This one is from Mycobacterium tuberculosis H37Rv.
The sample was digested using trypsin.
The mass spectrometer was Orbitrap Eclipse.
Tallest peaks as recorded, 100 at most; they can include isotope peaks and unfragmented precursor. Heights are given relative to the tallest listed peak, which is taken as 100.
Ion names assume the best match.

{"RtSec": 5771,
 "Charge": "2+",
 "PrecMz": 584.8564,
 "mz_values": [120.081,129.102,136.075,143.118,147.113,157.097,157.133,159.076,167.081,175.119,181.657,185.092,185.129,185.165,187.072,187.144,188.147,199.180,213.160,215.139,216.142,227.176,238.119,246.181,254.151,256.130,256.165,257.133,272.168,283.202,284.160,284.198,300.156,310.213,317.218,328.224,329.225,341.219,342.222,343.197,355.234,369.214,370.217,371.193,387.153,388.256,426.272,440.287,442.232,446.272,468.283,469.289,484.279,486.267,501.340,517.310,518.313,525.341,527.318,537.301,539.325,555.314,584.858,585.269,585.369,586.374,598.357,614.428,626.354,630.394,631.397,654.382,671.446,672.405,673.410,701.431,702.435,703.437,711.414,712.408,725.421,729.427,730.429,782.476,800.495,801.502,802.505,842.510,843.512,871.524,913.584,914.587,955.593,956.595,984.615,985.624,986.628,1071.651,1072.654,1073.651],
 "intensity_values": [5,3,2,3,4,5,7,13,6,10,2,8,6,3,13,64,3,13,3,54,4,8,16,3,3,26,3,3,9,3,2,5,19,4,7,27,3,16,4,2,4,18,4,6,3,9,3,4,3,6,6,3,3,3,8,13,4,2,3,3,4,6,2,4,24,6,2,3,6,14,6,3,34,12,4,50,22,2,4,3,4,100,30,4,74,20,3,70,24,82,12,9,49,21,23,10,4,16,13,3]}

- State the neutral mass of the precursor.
  1167.698 Da, the result of (m/z minus 1.00728) times 2.

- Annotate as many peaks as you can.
  a2 = 157.097 | b2-H2O = 167.081 | y1 = 175.119 | b2 = 185.092 | b3-H2O = 238.119 | b3 = 256.130 | internal-AIA = 256.165 | b3 M+1 = 257.133 | internal-ALV = 284.198 | a4 = 341.219 | a4 M+1 = 342.222 | internal-AALS = 343.197 | internal-ALVA = 355.234 | b4 = 369.214 | b4 M+1 = 370.217 | a5 = 440.287 | y4 = 446.272 | b5 = 468.283 | b5 M+1 = 469.289 | y5 = 517.310 | y5 M+1 = 518.313 | b6 = 539.325 | precursor^2 = 584.858 | y6 = 630.394 | y6 M+1 = 631.397 | y7 = 701.431 | y7 M+1 = 702.435 | y7 M+2 = 703.437 | y8 = 800.495 | y8 M+1 = 801.502 | y8 M+2 = 802.505 | y9 = 913.584 | y9 M+1 = 914.587 | y10 = 984.615 | y10 M+1 = 985.624 | y10 M+2 = 986.628 | y11 = 1071.651 | y11 M+1 = 1072.654 | y11 M+2 = 1073.651

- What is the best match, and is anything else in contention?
  PSALVAIAALSR (confidence 99%)

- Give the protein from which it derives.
  Possible bifunctional enzyme long-chain acyl-CoA synthase and lipase (Rv1683, O33185), residues 509 to 520.